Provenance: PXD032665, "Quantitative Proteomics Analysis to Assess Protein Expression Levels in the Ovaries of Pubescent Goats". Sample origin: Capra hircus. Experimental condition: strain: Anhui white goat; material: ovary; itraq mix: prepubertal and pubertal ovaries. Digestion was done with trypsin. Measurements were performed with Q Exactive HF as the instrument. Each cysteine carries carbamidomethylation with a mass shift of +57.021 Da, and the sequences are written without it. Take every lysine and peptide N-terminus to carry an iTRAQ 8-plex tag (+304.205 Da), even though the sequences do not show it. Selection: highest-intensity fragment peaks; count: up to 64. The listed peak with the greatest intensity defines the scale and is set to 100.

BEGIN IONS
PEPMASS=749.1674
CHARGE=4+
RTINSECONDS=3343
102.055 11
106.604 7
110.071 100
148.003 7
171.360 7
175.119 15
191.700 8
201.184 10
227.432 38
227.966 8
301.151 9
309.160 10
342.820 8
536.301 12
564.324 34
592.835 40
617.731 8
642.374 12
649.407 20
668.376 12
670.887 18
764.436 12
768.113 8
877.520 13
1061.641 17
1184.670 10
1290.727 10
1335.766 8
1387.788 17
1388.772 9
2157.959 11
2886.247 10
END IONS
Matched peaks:
- y(1), 175.119
- y(5), 649.407
- y(6), 764.436
- y(7), 877.520
- y(9), 1061.641
- y(11), 1290.727
- y(12), 1387.788
- b(8) 2+, 564.324
- b(9), 1184.670
- b(9) 2+, 592.835
- b(10) 2+, 642.374
- b(11) 2+, 670.887
- b(13) 3+, 536.301
- int(TQA), 301.151
- immonium E, 102.055
- immonium H, 110.071
Peptide candidates: {"RPVINAGDGVGEHPTQALLDIFTIR": "90%"}
Elemental formula: C126[13C]7H217N38[15N]O39; Precursor mass error: +0.1 ppm; Intensity explained: 67%; Bond coverage: 11 of 24; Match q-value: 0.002; Residues whose order the peaks leave open: R1-D8, E12-H13, T15-Q16, A17-L18, I21-I24